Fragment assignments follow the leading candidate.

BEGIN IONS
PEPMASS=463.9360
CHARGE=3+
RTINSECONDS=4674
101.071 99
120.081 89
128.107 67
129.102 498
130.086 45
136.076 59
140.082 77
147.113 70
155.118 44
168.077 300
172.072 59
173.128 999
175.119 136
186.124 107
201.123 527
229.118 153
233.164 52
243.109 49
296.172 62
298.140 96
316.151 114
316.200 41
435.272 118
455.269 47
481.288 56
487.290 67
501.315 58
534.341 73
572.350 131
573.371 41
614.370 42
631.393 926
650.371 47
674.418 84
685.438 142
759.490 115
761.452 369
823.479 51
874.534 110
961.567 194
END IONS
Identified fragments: 101.071 imm(Q); 129.102 y1-H2O; 130.086 y1-NH3; 147.113 y1; 173.128 a2; 201.123 b2; 229.118 int DL; 298.140 b3-H2O; 316.151 b3; 481.288 y8^2+; 487.290 int ISTK(cam); 573.371 y4; 674.418 y5; 761.452 y6; 874.534 y7; 961.567 y8
Best match: TVDLSISTK(cam)IQK
How sure: moderate, 70%
Close rivals: another sequence or form, very low, 30%

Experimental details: The sample originates from Saccharomyces cerevisiae. Recorded for this sample: material: mitochondria. The digestion used trypsin. Spectra from Orbitrap Exploris 480.